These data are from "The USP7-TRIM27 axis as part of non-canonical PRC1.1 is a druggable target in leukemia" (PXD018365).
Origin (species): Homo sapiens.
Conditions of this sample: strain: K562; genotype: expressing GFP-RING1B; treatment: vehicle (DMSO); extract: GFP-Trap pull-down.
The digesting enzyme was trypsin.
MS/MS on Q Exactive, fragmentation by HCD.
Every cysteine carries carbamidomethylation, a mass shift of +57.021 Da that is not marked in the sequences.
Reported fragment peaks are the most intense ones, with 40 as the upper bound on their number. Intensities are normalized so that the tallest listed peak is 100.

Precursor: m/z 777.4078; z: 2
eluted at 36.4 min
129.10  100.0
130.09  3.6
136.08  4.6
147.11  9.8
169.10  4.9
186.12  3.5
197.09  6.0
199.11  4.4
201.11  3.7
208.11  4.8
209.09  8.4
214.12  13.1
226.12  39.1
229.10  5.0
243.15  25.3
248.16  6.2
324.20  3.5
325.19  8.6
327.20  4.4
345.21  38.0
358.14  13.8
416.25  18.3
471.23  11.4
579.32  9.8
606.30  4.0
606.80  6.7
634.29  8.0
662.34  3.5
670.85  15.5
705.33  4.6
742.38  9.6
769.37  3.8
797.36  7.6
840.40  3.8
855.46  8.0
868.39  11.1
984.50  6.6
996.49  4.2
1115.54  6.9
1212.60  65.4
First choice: VNKPMELYYAPTK
Conf.: very strong, 99%
Calculated mass: 1552.7960 Da
Share of listed intensity explained: 84%
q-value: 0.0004
Protein: E3 ubiquitin-protein ligase RING2 (RNF2, Q99496)
Taxon: Homo sapiens
Observed mass: 1552.801 Da
Peak labels:
129.10  100.0 y1-H2O
130.09  3.6 y1-NH3
136.08  4.6 imm(Y)
147.11  9.8 y1
169.10  4.9 AP internal
186.12  3.5 a2
197.09  6.0 b2-NH3
199.11  4.4 PT internal
201.11  3.7 PM-CO internal
208.11  4.8 unknown
209.09  8.4 unknown
214.12  13.1 b2
226.12  39.1 unknown
229.10  5.0 PM internal
243.15  25.3 NK internal
248.16  6.2 y2
324.20  3.5 b3-H2O
325.19  8.6 b3-NH3
327.20  4.4 y3-H2O
345.21  38.0 y3
358.14  13.8 PME internal
416.25  18.3 y4
471.23  11.4 PMEL internal
579.32  9.8 y5
606.30  4.0 unknown
606.80  6.7 y10++
634.29  8.0 PMELY internal
662.34  3.5 y11-NH3++
670.85  15.5 y11++
705.33  4.6 unknown
742.38  9.6 y6
769.37  3.8 unknown
797.36  7.6 PMELYY internal
840.40  3.8 unknown
855.46  8.0 y7
868.39  11.1 unknown
984.50  6.6 y8
996.49  4.2 unknown
1115.54  6.9 y9
1212.60  65.4 y10